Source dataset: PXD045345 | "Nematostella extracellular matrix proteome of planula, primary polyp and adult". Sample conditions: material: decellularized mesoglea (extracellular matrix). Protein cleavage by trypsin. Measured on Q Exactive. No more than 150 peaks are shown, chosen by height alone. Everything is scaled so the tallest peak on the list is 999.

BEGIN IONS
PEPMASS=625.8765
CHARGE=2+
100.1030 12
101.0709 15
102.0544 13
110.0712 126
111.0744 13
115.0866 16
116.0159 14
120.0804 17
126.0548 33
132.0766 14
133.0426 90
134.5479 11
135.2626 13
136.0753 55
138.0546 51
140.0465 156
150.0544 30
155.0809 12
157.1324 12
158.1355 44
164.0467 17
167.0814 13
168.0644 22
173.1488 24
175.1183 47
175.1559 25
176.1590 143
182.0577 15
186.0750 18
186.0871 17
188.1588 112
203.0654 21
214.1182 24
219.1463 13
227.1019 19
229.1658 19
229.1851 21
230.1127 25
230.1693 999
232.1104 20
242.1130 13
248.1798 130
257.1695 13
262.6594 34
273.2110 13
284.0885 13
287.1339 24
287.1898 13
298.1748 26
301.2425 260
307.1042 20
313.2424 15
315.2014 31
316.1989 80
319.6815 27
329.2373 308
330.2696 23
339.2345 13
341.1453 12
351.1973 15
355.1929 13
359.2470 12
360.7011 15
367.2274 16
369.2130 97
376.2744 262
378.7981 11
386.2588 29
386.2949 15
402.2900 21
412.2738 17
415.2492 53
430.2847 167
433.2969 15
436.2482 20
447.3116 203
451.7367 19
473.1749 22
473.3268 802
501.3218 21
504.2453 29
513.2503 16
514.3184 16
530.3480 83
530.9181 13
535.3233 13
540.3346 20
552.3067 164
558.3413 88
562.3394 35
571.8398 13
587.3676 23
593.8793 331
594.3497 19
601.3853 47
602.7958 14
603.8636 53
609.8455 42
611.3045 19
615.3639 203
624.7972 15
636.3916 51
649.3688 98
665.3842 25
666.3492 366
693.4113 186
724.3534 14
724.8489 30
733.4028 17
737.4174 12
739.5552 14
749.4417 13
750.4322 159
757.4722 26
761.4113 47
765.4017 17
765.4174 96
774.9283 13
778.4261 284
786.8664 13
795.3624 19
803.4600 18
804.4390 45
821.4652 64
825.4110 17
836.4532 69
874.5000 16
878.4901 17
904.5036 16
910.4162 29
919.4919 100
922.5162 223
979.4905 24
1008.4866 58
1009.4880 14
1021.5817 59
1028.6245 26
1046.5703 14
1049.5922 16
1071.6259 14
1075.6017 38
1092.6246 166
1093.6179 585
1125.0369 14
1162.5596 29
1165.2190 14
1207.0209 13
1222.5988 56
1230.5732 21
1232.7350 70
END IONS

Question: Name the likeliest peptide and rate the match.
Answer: [TMT6plex]-VTQGYPK[TMT6plex] (high, 99%)

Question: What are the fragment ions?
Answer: 101.0709 imm Q | 136.0753 imm Y | 230.1693 intact tag | 287.1339 internal TQG | 301.2425 a1+ | 329.2373 b1+ | 359.2470 y1-NH3+ | 376.2744 y1+ | 402.2900 a2+ | 412.2738 b2-H2O+ | 430.2847 b2+ | 473.3268 y2+ | 530.3480 a3+ | 540.3346 b3-H2O+ | 558.3413 b3+ | 587.3676 a4+ | 615.3639 b4+ | 636.3916 y3+ | 693.4113 y4+ | 750.4322 a5+ | 778.4261 b5+ | 804.4390 y5-NH3+ | 821.4652 y5+ | 904.5036 y6-H2O+ | 922.5162 y6+